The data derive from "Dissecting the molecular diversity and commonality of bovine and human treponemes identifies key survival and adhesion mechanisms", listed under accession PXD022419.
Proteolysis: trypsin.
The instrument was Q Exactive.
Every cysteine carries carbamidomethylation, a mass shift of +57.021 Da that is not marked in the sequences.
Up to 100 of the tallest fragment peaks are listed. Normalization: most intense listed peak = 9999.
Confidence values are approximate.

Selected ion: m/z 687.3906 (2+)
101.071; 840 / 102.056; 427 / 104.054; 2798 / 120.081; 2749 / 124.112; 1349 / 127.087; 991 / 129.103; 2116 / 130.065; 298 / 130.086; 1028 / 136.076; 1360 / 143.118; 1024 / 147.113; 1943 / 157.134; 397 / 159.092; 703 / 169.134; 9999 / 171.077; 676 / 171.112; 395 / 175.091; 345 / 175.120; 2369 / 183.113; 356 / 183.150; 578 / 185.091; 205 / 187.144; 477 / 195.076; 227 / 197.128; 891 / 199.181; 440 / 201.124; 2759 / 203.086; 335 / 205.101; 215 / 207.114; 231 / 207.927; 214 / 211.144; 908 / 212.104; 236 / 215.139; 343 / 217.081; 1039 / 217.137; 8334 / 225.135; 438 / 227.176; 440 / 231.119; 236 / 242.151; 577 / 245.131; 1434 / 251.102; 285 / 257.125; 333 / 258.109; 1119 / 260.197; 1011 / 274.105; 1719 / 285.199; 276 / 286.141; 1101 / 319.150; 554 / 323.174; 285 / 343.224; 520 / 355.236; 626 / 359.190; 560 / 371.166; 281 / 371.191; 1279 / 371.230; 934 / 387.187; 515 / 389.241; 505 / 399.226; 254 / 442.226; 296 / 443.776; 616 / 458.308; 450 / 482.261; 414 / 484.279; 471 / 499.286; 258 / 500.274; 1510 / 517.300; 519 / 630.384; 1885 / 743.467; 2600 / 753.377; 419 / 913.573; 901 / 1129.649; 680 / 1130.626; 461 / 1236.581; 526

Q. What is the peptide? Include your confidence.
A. IMTDGILLQELK (firm)

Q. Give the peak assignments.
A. 101.07 Q immonium; 102.06 E immonium; 104.05 M immonium; 129.10 y1-H2O; 130.09 y1-NH3; 147.11 y1; 217.14 a2; 245.13 b2; 260.20 y2; 274.11 int TDG; 286.14 int DGI; 355.24 int LLQ; 371.19 int LQE; 371.23 y3-H2O; 387.19 int TDGI; 389.24 y3; 399.23 int DGIL; 484.28 int LLQE; 499.29 y4-H2O; 500.27 y4-NH3; 517.30 y4; 630.38 y5; 743.47 y6; 913.57 y8; 1129.65 y10

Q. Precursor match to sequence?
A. Error in ppm: +2.2 (calculated m/z 687.3891).